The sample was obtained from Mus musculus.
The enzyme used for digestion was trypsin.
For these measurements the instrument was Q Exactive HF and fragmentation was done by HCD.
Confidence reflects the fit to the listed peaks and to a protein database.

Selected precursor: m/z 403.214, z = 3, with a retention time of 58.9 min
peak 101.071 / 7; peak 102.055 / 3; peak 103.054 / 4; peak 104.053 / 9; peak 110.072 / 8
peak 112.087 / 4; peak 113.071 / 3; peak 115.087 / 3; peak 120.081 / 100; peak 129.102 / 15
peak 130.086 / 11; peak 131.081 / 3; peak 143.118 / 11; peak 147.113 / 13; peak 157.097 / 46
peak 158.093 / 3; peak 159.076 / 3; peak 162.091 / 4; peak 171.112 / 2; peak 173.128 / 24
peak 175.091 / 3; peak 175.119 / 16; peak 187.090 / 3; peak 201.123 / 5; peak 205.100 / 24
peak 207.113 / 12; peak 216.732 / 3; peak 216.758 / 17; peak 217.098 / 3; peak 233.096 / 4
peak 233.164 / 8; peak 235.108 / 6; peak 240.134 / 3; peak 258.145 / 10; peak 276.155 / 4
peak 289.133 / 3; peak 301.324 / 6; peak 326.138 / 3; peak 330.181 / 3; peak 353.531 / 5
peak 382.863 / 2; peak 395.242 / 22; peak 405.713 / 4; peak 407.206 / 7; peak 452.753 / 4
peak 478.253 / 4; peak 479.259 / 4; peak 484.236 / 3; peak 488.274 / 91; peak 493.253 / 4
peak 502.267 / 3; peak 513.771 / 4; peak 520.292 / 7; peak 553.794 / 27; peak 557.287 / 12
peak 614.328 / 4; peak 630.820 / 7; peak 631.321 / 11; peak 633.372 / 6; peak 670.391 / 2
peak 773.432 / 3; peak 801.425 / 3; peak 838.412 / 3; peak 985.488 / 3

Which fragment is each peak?
488.274: y8²⁺, 553.794: y9²⁺, 205.100: a2, 395.242: y6²⁺, 175.119: y1, 104.053: imm(M), 520.292: y4, 407.206: y3, 633.372: y5, 233.096: b2, 452.753: y7²⁺, 112.087: imm(R-NH3), 801.425: b7, 289.133: y2-NH3, 773.432: a7, 158.093: y1-NH3

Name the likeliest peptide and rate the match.
TMADRILTMR
Certainty: 0.99
Not ruled out: none in contention

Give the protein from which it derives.
Aspartate aminotransferase, cytoplasmic (Got1, P05201), residues 326 to 335.

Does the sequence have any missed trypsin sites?
Missed cleavages: 1; C-terminal to R5.

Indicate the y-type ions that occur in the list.
y1, y3, y4, y5, y6, y7, y8 and y9.

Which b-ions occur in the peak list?
b2 and b7.